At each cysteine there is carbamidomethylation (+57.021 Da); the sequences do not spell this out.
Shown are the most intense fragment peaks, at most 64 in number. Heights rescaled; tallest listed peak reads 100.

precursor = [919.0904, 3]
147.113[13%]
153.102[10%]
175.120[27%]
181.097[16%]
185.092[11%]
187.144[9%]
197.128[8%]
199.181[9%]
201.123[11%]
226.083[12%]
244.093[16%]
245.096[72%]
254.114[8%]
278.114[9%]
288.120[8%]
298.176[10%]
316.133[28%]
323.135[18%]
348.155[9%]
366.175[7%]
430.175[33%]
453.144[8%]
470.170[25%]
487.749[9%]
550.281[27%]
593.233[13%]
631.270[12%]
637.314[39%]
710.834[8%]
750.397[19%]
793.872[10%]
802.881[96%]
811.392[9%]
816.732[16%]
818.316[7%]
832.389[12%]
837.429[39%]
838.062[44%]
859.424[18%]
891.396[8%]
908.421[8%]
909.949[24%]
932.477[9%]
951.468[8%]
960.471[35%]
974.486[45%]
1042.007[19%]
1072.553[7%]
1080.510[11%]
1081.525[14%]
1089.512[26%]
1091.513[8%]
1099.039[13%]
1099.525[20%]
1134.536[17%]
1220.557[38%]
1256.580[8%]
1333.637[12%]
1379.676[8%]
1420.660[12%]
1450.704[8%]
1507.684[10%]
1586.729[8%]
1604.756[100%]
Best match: ENPM(+15.99)ANYTTLPSSIMDHSISPFMR
Probability: 0.99
Mods: oxidation on M4
Monoisotopic mass: 2754.2452 Da
Mass error: +1.5 ppm
Bonds covered: 17 of 23
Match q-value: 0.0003
Stretches of unproven order: E1-N2, P3-M4, A5-N6, P11-S12, P21-M23
Fragment annotation: 1604.756 = y(14); 802.881 = y(14)²⁺; 245.096 = int. PM(+15.99); 974.486 = y(8); 838.062 = y(22)³⁺; 637.314 = y(5); 837.429 = y(7); 1220.557 = y(10); 960.471 = y(17)²⁺; 430.175 = int. NPM(+15.99)A; 316.133 = int. PM(+15.99)A; 175.120 = y(1); 550.281 = y(4); 1089.512 = y(9); 470.170 = b(4)-H2O; 909.949 = y(16)²⁺; 750.397 = y(6); 1042.007 = y(18)²⁺; 859.424 = y(15)²⁺; 323.135 = b(3)-H2O; 1134.536 = y(20)²⁺; 244.093 = b(2); 1333.637 = y(11); 226.083 = b(2)-H2O; 1420.660 = y(12); 201.123 = int. SI; 185.092 = int. PS; 793.872 = y(14)-H2O²⁺; 298.176 = int. LPS; 278.114 = int. NY; 487.749 = y(8)²⁺; 710.834 = y(12)²⁺; 951.468 = y(17)-H2O²⁺; 1586.729 = y(14)-H2O; 1256.580 = y(22)²⁺; 818.316 = b(7)-H2O

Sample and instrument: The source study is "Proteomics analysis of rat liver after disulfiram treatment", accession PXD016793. The sample comes from Rattus norvegicus. Recorded for this sample: strain: Sprague-Dawley; material: liver; treatment: disulfiram; dose: 100 mg/kg body weight; medium: standard diet; time: 12 weeks. Peptides were produced with trypsin as the protease. The instrument was Q Exactive, and the fragmentation method was HCD.